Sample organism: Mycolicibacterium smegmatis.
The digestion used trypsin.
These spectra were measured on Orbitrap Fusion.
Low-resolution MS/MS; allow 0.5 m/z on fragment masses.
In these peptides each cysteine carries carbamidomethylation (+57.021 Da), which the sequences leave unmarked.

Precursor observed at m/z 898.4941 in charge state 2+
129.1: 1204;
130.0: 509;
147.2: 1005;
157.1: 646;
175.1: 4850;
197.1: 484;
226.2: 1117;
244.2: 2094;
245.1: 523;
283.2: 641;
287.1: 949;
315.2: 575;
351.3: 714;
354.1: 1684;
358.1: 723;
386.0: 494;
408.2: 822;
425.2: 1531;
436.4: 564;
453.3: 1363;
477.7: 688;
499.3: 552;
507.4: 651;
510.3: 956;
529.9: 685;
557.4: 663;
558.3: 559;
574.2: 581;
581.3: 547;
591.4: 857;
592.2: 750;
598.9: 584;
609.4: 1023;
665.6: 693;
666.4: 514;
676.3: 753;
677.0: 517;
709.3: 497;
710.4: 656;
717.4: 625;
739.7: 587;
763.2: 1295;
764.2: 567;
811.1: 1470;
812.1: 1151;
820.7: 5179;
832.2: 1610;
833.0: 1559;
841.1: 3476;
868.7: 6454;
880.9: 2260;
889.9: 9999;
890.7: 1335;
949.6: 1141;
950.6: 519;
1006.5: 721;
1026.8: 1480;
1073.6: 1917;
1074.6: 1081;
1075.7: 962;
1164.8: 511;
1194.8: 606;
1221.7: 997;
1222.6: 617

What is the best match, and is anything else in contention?
DGNVLTLELQRPERR
Probability correct: 0.98

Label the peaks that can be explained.
y1-H2O 157.1, y1 175.1, b3 287.1, a4 358.1, b4 386.0, y7 2+ 477.7, b5 499.3, y4 557.4, y9 2+ 598.9, y14-H2O 2+ 832.2, y14 2+ 841.1, p-H2O 2+ 889.9, b11-H2O 1221.7

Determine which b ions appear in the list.
b3, b4 and b5.

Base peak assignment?
At m/z 889.9: p-H2O 2+, corresponding to the whole peptide after loss of water.

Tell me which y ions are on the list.
y1, y4, y7, y9 and y14.